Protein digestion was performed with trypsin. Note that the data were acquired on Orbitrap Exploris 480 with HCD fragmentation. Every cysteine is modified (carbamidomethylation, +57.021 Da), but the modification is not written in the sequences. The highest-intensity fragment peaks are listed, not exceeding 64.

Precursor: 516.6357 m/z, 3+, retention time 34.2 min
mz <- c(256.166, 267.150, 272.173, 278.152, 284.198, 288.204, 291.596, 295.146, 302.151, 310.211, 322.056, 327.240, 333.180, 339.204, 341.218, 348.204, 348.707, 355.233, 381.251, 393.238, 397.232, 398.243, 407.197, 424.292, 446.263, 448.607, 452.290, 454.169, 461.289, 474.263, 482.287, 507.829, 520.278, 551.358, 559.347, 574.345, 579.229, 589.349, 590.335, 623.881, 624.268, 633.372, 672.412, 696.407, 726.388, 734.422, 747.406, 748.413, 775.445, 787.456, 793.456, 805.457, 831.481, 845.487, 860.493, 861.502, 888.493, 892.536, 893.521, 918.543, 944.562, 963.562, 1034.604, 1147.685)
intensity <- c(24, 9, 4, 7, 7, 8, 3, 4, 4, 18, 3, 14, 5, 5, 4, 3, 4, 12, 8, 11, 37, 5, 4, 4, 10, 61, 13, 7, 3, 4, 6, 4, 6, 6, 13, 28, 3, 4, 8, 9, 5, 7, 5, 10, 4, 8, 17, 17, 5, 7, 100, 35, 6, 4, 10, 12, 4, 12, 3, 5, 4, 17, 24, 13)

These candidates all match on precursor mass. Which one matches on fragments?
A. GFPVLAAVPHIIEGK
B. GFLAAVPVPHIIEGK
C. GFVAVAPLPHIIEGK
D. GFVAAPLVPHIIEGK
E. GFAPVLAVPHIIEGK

A

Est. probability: 99%
Peak annotations: 256.166 internal LAA, 284.198 internal VLA, 302.151 b3, 333.180 y3, 339.204 internal AAVP, 348.204 internal PHI, 348.707 y6++, 355.233 internal VLAA, 381.251 internal PVLA, 397.232 y7++, 446.263 y4, 448.607 y13+++, 452.290 internal PVLAA, 461.289 internal PHII, 482.287 y9++, 551.358 internal PVLAAV, 559.347 y5, 574.345 y11++, 590.335 internal PHIIE, 623.881 y12++, 672.412 y13++, 696.407 y6, 775.445 y7-H2O, 793.456 y7, 892.536 y8, 963.562 y9, 1034.604 y10, 1147.685 y11